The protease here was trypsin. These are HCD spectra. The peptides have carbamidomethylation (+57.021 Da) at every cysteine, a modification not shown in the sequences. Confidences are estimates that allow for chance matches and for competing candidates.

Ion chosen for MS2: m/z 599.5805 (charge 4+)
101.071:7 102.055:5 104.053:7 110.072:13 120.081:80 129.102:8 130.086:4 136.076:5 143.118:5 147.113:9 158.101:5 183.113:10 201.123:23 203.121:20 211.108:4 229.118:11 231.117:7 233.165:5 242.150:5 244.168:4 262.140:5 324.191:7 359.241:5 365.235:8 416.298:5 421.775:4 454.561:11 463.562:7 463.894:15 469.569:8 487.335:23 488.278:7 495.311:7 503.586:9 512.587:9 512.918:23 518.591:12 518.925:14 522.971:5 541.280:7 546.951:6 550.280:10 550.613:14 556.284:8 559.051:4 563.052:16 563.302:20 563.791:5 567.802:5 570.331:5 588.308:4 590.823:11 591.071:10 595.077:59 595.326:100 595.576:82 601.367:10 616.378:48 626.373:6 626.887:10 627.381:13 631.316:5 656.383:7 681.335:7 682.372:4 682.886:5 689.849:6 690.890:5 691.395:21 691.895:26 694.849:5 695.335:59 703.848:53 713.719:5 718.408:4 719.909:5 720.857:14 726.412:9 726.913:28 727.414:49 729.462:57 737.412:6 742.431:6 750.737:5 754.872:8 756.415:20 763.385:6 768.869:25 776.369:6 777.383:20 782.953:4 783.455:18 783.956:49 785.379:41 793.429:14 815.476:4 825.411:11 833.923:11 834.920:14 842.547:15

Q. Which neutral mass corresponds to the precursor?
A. By the relation M = (m/z − 1.00728) × 4, M is 2394.293 Da.

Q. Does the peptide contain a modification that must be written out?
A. No, nothing to report.

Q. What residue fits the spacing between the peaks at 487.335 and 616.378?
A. Difference 129.043, in line with glutamate (E) (residue mass 129.043).

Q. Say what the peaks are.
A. y1 +K at 147.113; y3 +LR at 416.298; y4 +A at 487.335; y4²⁺ at 244.168; y5 +E at 616.378; y6 +L at 729.462; y6²⁺ at 365.235; y7 +L at 842.547; y7²⁺ at 421.775; y8²⁺ +F at 495.311; y16³⁺ at 656.383; y18³⁺ +NE at 737.412; y19³⁺ +G at 756.415; b12²⁺ at 703.848; b12³⁺ at 469.569; b13²⁺ +F at 777.383; b13³⁺ at 518.591; b14²⁺ +L at 833.923; b14³⁺ at 556.284; y1-H2O at 129.102; y1-NH3 at 130.086; b12-H2O²⁺ at 694.849; b12-NH3²⁺ at 695.335; b13-NH3²⁺ at 768.869; b14-NH3²⁺ at 825.411; a1 at 101.071; parent-H2O⁴⁺ at 595.077; parent-NH3⁴⁺ at 595.326; IQ internal at 242.150; imm E at 102.055; imm H at 110.072; imm F at 120.081; b13³⁺+i at 518.925; parent-NH3⁴⁺+i at 595.576

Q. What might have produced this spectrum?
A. {"QGNESRIQREAHFLLEALRK": "firm, 99%"}

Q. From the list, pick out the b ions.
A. b12, b13 and b14.